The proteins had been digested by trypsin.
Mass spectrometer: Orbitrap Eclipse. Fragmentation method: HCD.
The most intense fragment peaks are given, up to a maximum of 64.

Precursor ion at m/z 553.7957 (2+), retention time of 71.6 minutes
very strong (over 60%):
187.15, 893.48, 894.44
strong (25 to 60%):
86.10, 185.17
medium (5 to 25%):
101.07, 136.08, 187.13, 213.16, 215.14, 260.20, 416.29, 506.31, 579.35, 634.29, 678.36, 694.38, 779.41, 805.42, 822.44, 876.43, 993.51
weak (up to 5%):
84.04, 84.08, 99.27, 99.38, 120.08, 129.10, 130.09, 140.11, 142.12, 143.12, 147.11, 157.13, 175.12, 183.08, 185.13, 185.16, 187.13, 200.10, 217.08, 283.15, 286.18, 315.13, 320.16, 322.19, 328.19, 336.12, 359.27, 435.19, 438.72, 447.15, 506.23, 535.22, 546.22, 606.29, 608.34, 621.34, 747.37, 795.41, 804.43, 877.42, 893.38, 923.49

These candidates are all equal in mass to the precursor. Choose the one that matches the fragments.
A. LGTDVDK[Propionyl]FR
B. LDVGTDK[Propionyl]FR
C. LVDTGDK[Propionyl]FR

Candidate C: LVDTGDK[Propionyl]FR. Matched b and y ions stand at 5 for A, 7 for B and 10 for C.

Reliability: fairly confident
Explained peaks: [(894.44, "y7"), (185.17, "a2"), (86.10, "immonium L/I"), (779.41, "y6"), (213.16, "b2"), (678.36, "y5"), (506.31, "y3"), (876.43, "y7-H2O"), (993.51, "y8"), (175.12, "y1"), (328.19, "b3"), (120.08, "immonium F"), (621.34, "y4"), (322.19, "y2"), (438.72, "y7-H2O++")]